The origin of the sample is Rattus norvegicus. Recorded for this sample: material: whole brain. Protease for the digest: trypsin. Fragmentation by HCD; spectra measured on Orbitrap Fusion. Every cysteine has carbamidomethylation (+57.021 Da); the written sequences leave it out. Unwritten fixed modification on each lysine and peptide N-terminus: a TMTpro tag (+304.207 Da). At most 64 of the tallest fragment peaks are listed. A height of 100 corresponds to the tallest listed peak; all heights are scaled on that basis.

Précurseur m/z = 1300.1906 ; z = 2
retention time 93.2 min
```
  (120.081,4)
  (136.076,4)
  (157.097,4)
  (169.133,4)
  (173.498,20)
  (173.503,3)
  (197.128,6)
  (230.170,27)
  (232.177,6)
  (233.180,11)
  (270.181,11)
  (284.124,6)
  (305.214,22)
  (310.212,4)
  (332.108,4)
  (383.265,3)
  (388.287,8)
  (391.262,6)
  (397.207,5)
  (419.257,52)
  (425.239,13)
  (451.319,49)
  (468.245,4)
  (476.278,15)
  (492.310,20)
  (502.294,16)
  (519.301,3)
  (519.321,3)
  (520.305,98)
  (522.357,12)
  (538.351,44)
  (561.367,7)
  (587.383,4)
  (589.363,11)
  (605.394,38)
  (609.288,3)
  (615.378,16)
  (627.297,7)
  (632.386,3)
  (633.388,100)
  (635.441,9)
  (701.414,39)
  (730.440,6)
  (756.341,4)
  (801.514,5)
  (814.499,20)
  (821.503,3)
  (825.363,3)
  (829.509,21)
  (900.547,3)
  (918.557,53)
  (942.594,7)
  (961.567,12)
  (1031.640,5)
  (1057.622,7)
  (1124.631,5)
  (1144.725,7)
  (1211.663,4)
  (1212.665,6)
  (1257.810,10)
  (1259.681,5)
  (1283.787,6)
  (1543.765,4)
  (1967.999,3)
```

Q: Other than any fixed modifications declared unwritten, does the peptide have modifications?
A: The answer is no.

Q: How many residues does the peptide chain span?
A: Residues: 17.

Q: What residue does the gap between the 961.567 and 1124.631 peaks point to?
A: Delta = 163.064; match: tyrosine (Y) (residue mass 163.063).

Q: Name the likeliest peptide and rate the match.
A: NTLPVLDSDESYFLYSK (secure, 99%)

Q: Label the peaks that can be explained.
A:
m/z 120.081: imm F
m/z 136.076: imm Y
m/z 169.133: internal PV-CO
m/z 197.128: internal PV
m/z 305.214: intact tag
m/z 310.212: internal LPV
m/z 332.108: internal SDE
m/z 391.262: a1
m/z 419.257: b1
m/z 425.239: internal PVLD
m/z 451.319: y1
m/z 492.310: a2
m/z 502.294: b2-H2O
m/z 520.305: b2
m/z 538.351: y2
m/z 605.394: a3
m/z 615.378: b3-H2O
m/z 627.297: internal PVLDSD
m/z 633.388: b3
m/z 701.414: y3
m/z 730.440: b4
m/z 801.514: a5
m/z 814.499: y4
m/z 829.509: b5
m/z 942.594: b6
m/z 961.567: y5
m/z 1057.622: b7
m/z 1124.631: y6
m/z 1211.663: y7
m/z 1259.681: b9